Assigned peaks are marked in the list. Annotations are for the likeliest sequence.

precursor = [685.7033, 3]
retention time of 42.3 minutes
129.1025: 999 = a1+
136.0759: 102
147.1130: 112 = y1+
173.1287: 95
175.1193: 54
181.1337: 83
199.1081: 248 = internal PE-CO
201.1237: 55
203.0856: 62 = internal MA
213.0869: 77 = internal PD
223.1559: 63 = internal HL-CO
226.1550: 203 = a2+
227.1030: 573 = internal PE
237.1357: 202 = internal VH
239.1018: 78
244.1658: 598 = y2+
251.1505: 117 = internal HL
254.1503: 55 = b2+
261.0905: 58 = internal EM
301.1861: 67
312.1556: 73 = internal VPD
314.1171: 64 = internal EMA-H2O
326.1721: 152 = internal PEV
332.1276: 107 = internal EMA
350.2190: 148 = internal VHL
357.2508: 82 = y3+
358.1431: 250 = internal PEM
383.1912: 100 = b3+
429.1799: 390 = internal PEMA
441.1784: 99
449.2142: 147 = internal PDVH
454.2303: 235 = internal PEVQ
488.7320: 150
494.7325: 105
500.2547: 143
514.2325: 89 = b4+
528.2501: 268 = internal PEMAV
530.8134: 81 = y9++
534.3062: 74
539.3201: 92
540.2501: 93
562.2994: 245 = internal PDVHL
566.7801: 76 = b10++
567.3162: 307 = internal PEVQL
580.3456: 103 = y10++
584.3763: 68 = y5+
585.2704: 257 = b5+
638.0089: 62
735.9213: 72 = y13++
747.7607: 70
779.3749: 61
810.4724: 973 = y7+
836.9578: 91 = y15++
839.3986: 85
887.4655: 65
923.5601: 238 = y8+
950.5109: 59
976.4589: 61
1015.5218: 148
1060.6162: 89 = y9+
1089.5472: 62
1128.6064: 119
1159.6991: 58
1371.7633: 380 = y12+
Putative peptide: (+57.02)-VPEMAVPDVHLPEVQLPK, moderate, 70%

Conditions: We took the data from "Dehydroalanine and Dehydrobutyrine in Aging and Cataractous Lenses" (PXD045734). The sample was sourced from Homo sapiens. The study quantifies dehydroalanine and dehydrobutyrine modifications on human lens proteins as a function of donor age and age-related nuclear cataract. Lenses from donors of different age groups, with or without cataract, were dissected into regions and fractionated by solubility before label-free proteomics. Recorded for this sample: material: lens fiber cells; extract: urea-insoluble fraction. Proteins were cut into peptides with trypsin. Instrument = Q Exactive; fragmentation = HCD.